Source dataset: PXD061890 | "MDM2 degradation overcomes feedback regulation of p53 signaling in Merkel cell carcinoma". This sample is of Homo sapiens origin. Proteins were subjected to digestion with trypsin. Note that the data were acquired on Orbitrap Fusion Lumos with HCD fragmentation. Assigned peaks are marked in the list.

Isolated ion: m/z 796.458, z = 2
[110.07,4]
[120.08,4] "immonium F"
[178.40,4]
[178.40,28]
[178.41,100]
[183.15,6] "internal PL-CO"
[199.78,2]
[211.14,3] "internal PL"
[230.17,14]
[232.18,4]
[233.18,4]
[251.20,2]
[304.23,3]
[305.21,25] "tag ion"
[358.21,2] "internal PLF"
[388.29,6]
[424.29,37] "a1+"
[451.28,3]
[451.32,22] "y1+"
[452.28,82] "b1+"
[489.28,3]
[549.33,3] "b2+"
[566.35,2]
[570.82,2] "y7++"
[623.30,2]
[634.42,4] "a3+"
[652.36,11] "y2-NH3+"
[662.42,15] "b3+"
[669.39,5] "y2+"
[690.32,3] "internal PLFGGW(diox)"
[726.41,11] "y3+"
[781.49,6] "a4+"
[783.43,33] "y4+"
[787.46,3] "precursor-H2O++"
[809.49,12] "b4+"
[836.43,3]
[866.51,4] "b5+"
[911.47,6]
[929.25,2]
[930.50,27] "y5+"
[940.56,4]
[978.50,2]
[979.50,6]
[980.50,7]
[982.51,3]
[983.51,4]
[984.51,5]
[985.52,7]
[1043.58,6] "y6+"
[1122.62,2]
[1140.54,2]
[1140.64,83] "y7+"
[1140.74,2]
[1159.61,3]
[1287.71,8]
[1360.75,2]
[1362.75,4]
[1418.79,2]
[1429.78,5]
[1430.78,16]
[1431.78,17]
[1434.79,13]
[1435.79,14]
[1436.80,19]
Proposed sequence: (tmtpro)-FPLFGGW(diox)K(tmtpro)
Chance of being right: 0.90
Monoisotopic mass: 1590.9055 Da; Bond coverage: 7 of 7; Source protein: Dolichyl-diphosphooligosaccharide--protein glycosyltransferase subunit 1 (RPN1, P04843); Observed mass: 1590.901 Da